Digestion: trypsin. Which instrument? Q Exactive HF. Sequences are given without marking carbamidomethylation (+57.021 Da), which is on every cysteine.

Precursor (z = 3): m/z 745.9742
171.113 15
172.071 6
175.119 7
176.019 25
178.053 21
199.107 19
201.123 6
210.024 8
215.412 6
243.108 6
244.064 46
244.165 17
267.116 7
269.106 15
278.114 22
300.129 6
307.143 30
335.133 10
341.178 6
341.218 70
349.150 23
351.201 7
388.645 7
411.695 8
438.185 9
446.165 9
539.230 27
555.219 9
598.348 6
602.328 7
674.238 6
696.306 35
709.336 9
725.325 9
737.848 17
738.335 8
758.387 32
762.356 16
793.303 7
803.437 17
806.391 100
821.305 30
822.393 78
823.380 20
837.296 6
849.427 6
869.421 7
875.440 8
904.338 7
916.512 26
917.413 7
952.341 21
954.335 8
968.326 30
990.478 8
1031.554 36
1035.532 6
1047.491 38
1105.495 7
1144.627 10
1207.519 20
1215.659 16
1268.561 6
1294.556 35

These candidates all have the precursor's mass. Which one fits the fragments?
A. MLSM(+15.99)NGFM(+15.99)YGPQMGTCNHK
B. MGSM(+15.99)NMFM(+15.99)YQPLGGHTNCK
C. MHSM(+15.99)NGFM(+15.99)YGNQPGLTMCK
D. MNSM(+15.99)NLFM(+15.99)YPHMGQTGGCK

Choice C, MHSM(+15.99)NGFM(+15.99)YGNQPGLTMCK.

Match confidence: confident, 98%
Marked peaks:
mz,ion
269.106,b2
300.129,internal GNQ
307.143,y2
335.133,internal YGN
438.185,y3
539.230,y4
674.238,b6
709.336,y6
806.391,y7
821.305,b7
904.338,b8-CH4SO
917.413,y8-NH3
968.326,b8
1105.495,y10
1268.561,y11
Apparently also in the isolation window: TPSCGDICNFPPK (2+, m/z 746.83): b2 199.107, y2 244.165, y3 341.218, y5 602.328, y6 762.356, y7 875.440, y9 1047.491, y10 1207.519, y11 1294.556